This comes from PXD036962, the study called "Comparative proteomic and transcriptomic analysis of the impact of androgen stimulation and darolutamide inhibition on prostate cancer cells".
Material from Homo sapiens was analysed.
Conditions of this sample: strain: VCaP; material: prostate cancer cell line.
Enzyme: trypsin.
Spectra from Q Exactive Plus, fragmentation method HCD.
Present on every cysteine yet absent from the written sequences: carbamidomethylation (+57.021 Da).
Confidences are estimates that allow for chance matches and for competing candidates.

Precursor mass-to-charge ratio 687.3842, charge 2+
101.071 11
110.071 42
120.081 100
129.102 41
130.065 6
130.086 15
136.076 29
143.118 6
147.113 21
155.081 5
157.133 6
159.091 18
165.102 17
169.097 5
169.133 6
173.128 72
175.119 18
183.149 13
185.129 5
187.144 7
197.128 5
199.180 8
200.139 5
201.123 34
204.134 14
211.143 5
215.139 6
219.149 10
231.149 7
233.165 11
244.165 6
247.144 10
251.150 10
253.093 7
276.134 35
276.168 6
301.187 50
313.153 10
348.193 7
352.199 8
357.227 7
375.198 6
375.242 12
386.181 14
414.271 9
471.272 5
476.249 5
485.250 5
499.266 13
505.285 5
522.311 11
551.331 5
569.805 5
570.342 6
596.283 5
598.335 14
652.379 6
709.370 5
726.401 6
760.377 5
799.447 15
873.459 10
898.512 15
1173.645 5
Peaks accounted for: y(1)+ 147.113 | y(2)+ 204.134 | y(3)+ 301.187 | y(4)+ 414.271 | y(5)+ 551.331 | y(6)+ 652.379 | y(7)+ 799.447 | y(8)+ 898.512 | y(10)+ 1173.645 | b(2)+ 201.123 | b(3)+ 348.193 | b(4)+ 476.249 | y(1)-H2O+ 129.102 | y(1)-NH3+ 130.086 | a(2)+ 173.128 | internal-PG 155.081 | internal-LP-CO 183.149 | internal-LP 211.143 | internal-VF-CO 219.149 | internal-VF 247.144 | internal-HL 251.150 | internal-FQ 276.134 | internal-THL 352.199 | internal-FTH 386.181 | internal-VFTH 485.250 | internal-FTHL 499.266 | Imm-Q 101.071 | Imm-H 110.071 | Imm-F 120.081
Proposed peptide: SIFQVFTHLPGK, 99%
Modifications: none
Chemical formula: C66H100N16O16
Share of listed intensity explained: 67%
Cleavages seen: 10 of 11
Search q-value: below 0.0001
From protein: Exocyst complex component 6 (EXOC6, Q8TAG9)
Position in protein: 642-653
Organism: Homo sapiens
Precursor neutral mass: 1372.754 Da
Residues the ladder does not order: S1-I2